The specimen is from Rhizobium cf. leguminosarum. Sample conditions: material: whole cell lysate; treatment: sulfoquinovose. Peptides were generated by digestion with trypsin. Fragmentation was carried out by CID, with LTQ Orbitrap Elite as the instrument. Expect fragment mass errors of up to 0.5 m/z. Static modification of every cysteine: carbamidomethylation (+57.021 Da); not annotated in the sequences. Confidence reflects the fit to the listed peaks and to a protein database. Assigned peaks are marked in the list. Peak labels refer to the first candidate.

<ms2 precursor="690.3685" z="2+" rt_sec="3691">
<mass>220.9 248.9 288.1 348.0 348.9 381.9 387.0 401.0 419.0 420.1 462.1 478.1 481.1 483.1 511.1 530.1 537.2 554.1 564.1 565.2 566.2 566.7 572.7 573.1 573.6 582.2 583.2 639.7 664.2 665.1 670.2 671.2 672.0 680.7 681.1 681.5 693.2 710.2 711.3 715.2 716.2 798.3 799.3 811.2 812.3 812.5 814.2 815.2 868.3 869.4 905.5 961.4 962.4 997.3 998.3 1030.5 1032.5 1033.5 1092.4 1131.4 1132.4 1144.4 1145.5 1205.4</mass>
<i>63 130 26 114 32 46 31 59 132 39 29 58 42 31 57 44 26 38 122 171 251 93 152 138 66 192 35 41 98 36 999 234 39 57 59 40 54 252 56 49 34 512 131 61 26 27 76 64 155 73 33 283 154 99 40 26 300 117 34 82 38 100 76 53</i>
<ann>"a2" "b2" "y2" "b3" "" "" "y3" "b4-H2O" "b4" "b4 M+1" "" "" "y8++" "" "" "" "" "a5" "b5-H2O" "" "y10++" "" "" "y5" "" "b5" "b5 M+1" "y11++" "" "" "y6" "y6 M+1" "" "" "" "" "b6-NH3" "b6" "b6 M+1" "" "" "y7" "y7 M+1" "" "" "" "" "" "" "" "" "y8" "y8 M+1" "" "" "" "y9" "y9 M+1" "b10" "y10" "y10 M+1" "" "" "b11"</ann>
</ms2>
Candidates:
1. TFVAYQPDAVIR	0.99
Chemical formula: C64H98N16O18; Calculated mass: 1378.7245 Da; Precursor error: -1.5 ppm; Backbone bonds with an ion: 10 of 11; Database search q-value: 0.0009; Neutral mass: 1378.722 Da